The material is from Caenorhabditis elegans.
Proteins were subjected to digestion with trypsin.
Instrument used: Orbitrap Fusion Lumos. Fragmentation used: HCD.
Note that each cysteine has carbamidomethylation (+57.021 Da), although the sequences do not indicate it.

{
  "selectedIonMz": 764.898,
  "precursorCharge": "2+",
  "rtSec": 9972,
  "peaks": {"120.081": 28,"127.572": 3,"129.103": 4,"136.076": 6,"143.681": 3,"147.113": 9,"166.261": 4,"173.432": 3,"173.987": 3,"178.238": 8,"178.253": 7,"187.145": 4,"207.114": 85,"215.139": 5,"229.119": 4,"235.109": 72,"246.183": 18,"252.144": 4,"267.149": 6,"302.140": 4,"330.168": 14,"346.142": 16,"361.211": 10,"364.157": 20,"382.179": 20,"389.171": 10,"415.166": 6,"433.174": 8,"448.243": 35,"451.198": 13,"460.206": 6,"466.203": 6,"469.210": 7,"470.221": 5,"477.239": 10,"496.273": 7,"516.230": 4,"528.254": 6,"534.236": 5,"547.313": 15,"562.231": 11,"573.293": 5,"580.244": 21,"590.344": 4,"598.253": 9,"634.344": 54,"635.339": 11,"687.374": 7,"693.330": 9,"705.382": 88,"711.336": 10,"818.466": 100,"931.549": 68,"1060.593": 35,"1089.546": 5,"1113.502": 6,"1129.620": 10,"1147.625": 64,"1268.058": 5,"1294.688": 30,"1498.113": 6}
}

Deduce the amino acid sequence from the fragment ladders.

Taking the precursor at m/z 764.898 with its charge of 2+, we get a neutral mass of 1527.781 Da.

y series from the C-terminal end, starting value H2O + H+ (19.018):
y1 147.113: +128.095 = K
y2 246.183: +99.070 = V
y3 361.211: +115.028 = D
y4 448.243: +87.032 = S
y5 547.313: +99.070 = V
y6 634.344: +87.031 = S
y7 705.382: +71.038 = A
y8 818.466: +113.084 = L/I
y9 931.549: +113.083 = L/I
y10 1060.593: +129.044 = E
y11 1147.625: +87.032 = S
y12 1294.688: +147.063 = F
From the last y ion to the intact peptide (MH+): 234.10 = a gap that could be A + Y, or F + S, or H + P

b ions, from the N-terminus, starting at a proton (1.007):
b2 235.109: +234.102 = a gap that could be A + Y, or F + S, or H + P
b3 382.179: +147.070 = F
b4 469.210: +87.031 = S
b5 598.253: +129.043 = E
b6 711.336: +113.083 = L/I

Combined: [234.102 Da]FSELLASVSDVK. These steps give only the mass of each gap. L = Leu or Ile.

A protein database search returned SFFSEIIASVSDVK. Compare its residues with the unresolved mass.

SF accounts for the 234.102 gap (calc. 234.100).
Calculated mass 1527.782 Da; observed 1527.781 Da.

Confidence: confident, 99%
Assignments: y8 (818.466) | y7 (705.382) | a2 (207.114) | b2 (235.109) | y9 (931.549) | y11 (1147.625) | y6 (634.344) | y4 (448.243) | y10 (1060.593) | y12 (1294.688) | imm(F) (120.081) | b5-H2O (580.244) | b3 (382.179) | y2 (246.183) | y5 (547.313) | SEI internal (330.168) | b4-H2O (451.198) | FSEI internal (477.239) | SVSD internal (389.171) | y11-H2O (1129.620) | y3 (361.211) | b6 (711.336) | b6-H2O (693.330) | y1 (147.113) | b5 (598.253) | y7-H2O (687.374) | b4 (469.210) | y1-H2O (129.103)